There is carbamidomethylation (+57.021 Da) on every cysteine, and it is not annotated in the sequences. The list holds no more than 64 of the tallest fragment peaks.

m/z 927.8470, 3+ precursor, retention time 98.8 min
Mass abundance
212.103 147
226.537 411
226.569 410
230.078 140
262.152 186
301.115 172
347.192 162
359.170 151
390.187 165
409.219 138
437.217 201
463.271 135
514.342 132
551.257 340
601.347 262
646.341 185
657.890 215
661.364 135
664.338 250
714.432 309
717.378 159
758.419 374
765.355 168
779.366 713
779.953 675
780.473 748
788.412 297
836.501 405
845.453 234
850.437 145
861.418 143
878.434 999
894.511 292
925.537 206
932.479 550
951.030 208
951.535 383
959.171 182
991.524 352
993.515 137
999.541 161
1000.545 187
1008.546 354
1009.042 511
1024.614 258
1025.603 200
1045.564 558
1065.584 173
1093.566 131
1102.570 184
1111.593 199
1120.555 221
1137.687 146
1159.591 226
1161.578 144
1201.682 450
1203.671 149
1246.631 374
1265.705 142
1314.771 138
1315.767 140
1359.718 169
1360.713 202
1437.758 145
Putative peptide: LIDKEGVVAVIGEVISGNSIAAGEIAEK
Reliability: probable, 90%
Close rivals: n/a
Elemental formula: C122H209N31O42
Monoisotopic mass: 2780.5171 Da
Mass error: +0.7 ppm
Intensity explained: 18%
Backbone bonds with an ion: 11 of 27
From protein: ABC transporter substrate-binding protein (NA23_07540, A0AAI8CMT4)
Location: 82-109
Precursor neutral mass: 2780.519 Da
Ion assignments: {"y3": 347.192, "b9 2+": 463.271, "y6": 646.341, "y7": 717.378, "y8": 788.412, "b8-H2O": 836.501, "b9": 925.537, "b10": 1024.614, "y11": 1102.570, "b11": 1137.687, "y12": 1159.591, "y13": 1246.631, "y14": 1359.718, "y14 13C": 1360.713}

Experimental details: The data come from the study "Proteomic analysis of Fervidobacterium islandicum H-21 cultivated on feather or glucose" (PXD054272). Source organism: Fervidobacterium islandicum. Conditions of this sample: strain: H-21; genome: CP126499. Proteins were cut into peptides with trypsin. Instrument for these spectra: Orbitrap Exploris 480.